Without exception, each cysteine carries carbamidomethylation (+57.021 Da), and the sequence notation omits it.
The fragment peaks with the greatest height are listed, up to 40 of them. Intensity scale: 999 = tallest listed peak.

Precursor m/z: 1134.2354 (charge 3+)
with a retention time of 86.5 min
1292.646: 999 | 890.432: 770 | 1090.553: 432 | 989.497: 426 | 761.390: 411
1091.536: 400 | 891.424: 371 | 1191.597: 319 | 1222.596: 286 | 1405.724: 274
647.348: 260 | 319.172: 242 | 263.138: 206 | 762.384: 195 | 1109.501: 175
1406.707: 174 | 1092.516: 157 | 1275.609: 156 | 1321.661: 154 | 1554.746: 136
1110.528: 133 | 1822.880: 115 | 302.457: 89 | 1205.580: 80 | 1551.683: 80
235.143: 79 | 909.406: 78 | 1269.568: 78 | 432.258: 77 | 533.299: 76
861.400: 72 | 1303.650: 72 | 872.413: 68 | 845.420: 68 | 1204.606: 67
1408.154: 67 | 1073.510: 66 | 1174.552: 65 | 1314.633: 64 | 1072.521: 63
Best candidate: VYVDDGLM[Oxidation]SLIVTGVSDNTITTTVENGGTLGSR
Match confidence: 0.99
Alternatives: none in contention
Modified residues: oxidation on M8
Molecular formula: C143H238N38O55S
Precursor error: +3.8 ppm
Explained intensity: 73%
Bond coverage: 17 of 32
Observed mass: 3399.684 Da
Peak annotations: 319.172 is y(3), 432.258 is y(4), 533.299 is y(5), 647.348 is y(7), 761.390 is y(8), 890.432 is y(9), 989.497 is y(10), 1090.553 is y(11), 1191.597 is y(12), 1292.646 is y(13), 1405.724 is y(14), 1822.880 is y(18), 263.138 is b(2), 909.406 is b(8), 1109.501 is b(10), 1222.596 is b(11), 1321.661 is b(12), 872.413 is y(9)-H2O, 1072.521 is y(11)-H2O, 1073.510 is y(11)-NH3, 1174.552 is y(12)-NH3, 1275.609 is y(13)-NH3, 1204.606 is b(11)-H2O, 1303.650 is b(12)-H2O, 235.143 is a(2)

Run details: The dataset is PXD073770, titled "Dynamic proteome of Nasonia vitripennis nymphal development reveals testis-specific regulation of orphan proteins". The sample derives from Nasonia vitripennis. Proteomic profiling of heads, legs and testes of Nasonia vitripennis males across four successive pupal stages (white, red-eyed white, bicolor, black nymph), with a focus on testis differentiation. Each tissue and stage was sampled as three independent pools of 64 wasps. The proteins underwent trypsin digestion. Acquisition was done on Q Exactive HF.